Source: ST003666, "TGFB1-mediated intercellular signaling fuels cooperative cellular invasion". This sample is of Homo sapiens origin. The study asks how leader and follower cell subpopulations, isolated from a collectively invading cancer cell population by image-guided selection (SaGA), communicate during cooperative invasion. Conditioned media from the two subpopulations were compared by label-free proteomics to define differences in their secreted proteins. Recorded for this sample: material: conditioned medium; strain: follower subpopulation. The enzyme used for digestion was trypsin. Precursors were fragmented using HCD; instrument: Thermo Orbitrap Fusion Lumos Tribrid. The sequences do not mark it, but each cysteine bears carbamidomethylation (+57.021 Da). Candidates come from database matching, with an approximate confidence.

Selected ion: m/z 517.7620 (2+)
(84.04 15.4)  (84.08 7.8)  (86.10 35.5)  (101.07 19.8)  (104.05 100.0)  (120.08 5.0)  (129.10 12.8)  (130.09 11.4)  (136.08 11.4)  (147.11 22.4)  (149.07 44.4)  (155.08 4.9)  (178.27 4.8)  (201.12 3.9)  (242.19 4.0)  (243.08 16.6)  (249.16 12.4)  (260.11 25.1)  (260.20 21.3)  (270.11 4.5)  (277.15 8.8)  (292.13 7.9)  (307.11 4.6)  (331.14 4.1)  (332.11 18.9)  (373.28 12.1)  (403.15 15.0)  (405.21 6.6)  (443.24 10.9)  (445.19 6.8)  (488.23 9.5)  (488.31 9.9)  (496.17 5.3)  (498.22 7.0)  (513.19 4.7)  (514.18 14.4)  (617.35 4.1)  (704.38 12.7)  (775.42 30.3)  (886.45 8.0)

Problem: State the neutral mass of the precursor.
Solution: It comes to 1033.509 Da, via (m/z − 1.00728) × 2.

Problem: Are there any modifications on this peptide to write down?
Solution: The answer is no.

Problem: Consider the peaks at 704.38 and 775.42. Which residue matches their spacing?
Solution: Observed 71.04, residue mass 71.04, matched to alanine (A).

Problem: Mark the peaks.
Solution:
147.11,y1
260.20,y2
373.28,y3
488.31,y4
617.35,y5
704.38,y6
775.42,y7
260.11,b2
331.14,b3
129.10,y1-18
130.09,y1-17
242.19,y2-18
886.45,y8-17
443.24,y8-18^2
243.08,b2-17
332.11,int SED
403.15,int ASED
445.19,int SEDL
84.04,imm E-18
84.08,imm K-17
86.10,imm L/I
101.07,imm Q
104.05,imm M

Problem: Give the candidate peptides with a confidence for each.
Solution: MQASEDLLK [0.99]

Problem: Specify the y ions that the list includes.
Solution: y1, y2, y3, y4, y5, y6 and y7.

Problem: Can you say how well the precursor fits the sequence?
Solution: The calculated m/z equals 517.7630; accordingly, the error equals -1.9 ppm.

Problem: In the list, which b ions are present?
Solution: b2 and b3.

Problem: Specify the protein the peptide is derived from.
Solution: Nucleoside diphosphate kinase A (NME1, P15531), residues 41 to 49 (shared; other genes: 1).